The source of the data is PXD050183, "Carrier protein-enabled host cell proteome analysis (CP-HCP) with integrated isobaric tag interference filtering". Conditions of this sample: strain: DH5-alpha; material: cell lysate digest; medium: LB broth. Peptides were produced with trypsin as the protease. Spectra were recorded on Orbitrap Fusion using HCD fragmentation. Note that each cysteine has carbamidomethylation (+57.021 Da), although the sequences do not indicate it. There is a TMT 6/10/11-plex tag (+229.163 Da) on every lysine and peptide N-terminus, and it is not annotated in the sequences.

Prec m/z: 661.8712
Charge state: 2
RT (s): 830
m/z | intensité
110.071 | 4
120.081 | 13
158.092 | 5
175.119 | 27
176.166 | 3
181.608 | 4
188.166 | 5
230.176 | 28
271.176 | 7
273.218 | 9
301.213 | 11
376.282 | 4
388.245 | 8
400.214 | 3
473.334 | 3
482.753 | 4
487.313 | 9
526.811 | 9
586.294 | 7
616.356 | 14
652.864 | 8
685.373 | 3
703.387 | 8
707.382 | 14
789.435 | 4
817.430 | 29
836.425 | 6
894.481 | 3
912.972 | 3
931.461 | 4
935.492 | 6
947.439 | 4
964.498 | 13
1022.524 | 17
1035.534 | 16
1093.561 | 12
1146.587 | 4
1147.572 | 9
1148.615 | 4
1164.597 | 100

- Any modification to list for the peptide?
  Negative.

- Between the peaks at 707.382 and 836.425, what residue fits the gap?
  A gap of 129.043 fits glutamate (E), residue mass 129.043.

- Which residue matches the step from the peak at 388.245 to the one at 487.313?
  The gap comes to 99.068. The residue that fits is valine (V), residue mass 99.068.

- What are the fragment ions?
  {"imm(F)": 120.081, "y1-NH3": 158.092, "y1": 175.119, "y2-NH3": 271.176, "b1": 301.213, "b2": 388.245, "b3": 487.313, "b4": 616.356, "p-H2O^2": 652.864, "b5-H2O": 685.373, "b5": 703.387, "y6": 707.382, "a6": 789.435, "b6": 817.430, "y7": 836.425, "y8": 935.492, "b7": 964.498, "y9": 1022.524, "b8": 1035.534, "b9": 1148.615}

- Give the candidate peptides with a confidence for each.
  ASVESNFALR (99%)

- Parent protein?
  NADH-quinone oxidoreductase subunit G (nuoG, Q8XCX2), residues 320 to 329.

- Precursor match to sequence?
  Compared with the calculated m/z (661.8669), the error amounts to +6.5 ppm.

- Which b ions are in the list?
  b1, b2, b3, b4, b5, b6, b7, b8 and b9.